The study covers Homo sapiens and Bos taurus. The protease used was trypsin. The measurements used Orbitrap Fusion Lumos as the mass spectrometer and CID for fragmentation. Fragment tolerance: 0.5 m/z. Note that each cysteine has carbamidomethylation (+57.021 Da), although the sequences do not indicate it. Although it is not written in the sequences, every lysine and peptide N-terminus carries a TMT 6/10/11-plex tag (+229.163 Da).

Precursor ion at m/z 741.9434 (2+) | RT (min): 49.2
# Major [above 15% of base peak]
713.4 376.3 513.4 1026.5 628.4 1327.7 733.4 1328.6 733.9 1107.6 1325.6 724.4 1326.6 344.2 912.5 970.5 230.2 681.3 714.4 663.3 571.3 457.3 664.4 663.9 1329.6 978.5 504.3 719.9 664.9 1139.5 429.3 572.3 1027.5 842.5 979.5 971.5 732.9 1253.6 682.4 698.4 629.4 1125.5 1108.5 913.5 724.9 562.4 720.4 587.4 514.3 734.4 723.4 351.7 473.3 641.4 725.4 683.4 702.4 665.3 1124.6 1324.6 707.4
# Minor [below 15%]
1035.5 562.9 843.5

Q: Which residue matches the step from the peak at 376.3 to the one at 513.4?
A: Observed difference: 137.1. Matching residue: histidine (H). Residue mass: 137.1.

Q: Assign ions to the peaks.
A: 376.3 = y(1); 513.4 = y(2); 641.4 = y(3); 912.5 = y(6); 1026.5 = y(7); 1139.5 = y(8); 344.2 = b(1); 457.3 = b(2); 571.3 = b(3); 628.4 = b(4); 842.5 = b(6); 970.5 = b(7); 1107.6 = b(8); 723.4 = b(5)-H2O; 429.3 = a(2); 733.4 = parent-H2O++; 733.9 = parent-NH3++; 514.3 = y(2) iso1; 629.4 = b(4) iso1; 843.5 = b(6) iso1; 913.5 = y(6) iso1; 971.5 = b(7) iso1; 1027.5 = y(7) iso1; 1108.5 = b(8) iso1

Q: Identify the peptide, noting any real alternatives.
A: NINGITQHK
Confidence: 0.99
Other possibilities: none close